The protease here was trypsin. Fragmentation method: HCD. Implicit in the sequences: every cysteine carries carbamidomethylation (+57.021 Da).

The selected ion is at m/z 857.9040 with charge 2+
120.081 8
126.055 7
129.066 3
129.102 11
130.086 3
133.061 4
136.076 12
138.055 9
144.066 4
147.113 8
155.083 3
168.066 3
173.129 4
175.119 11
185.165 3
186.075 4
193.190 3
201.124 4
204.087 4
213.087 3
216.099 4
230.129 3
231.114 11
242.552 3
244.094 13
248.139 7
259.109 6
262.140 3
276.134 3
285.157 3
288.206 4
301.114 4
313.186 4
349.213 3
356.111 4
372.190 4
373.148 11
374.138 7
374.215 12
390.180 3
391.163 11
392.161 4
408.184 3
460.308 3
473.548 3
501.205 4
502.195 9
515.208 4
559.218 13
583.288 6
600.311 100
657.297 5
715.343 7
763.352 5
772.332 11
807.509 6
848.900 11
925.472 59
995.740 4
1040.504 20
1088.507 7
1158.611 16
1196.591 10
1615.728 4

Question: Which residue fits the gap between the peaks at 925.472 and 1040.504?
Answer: The difference is 115.032, which corresponds to aspartate (D), residue mass 115.027.

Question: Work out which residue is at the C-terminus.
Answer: That is arginine (R).

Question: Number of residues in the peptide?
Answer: 15 residues long.

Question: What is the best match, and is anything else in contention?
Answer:
1. QFDQGVDPLDPEAQR: firm, 99%

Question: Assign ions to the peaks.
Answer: 120.081 (imm(F)), 175.119 (y1), 213.087 (internal DP), 216.099 (internal DQ-CO), 244.094 (internal DQ), 248.139 (a2), 259.109 (b2-NH3), 276.134 (b2), 285.157 (internal QGV), 301.114 (internal DQG), 373.148 (b3-H2O), 374.138 (b3-NH3), 374.215 (y3), 391.163 (b3), 501.205 (b4-H2O), 502.195 (b4-NH3), 559.218 (b5-NH3), 583.288 (y5-NH3), 600.311 (y5), 657.297 (b6-H2O), 715.343 (y6), 772.332 (b7-H2O), 848.900 (prec-H2O²⁺), 925.472 (y8), 1040.504 (y9), 1196.591 (y11)

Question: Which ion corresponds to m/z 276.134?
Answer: m/z 276.134 corresponds to b2, i.e. the first 2 residues (QF), charge 1+.

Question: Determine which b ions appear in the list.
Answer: b2 and b3.